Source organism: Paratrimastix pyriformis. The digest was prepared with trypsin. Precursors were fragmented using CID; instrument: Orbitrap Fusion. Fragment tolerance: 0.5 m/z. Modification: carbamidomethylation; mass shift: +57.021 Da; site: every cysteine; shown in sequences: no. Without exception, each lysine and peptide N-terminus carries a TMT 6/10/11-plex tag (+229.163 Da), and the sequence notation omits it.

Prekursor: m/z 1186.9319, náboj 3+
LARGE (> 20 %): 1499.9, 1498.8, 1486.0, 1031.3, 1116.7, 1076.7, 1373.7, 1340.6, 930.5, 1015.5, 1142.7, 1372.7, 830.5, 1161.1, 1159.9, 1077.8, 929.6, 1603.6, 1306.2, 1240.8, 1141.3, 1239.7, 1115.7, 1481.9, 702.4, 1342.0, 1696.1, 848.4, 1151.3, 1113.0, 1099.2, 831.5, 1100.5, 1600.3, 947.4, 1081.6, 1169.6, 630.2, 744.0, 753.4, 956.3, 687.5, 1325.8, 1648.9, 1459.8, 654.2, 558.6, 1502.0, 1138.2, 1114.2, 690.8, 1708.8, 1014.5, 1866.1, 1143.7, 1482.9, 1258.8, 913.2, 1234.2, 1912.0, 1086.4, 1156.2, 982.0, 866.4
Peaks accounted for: y6 (753.4), y8 (1014.5), y9 (1115.7), y9++ (558.6), y12 (1372.7), y13 (1486.0), y14 (1648.9), y18++ (1031.3), y19++ (1081.6), b5 (830.5), b6 (929.6), b7 (1076.7), b8 (1239.7), b11 (1498.8), b15++ (956.3), y10-NH3 (1169.6), b18-H2O++ (1142.7), b5 13C (831.5), b7 13C (1077.8), b11 13C (1499.9)
Matches:
#1 QFPVEVFYTGTPVTDYLDAATTCVTQLHR, 0.99
Mods: only the fixed ones
Formula: C158[13C]4H245N38[15N]O49S
Monoisotopic mass: 3557.7704 Da
Error: +1.0 ppm
Explained intensity: 40%
Cleavages seen: 12 of 28
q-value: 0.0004
Organism: Paratrimastix pyriformis
Measured neutral mass: 3557.774 Da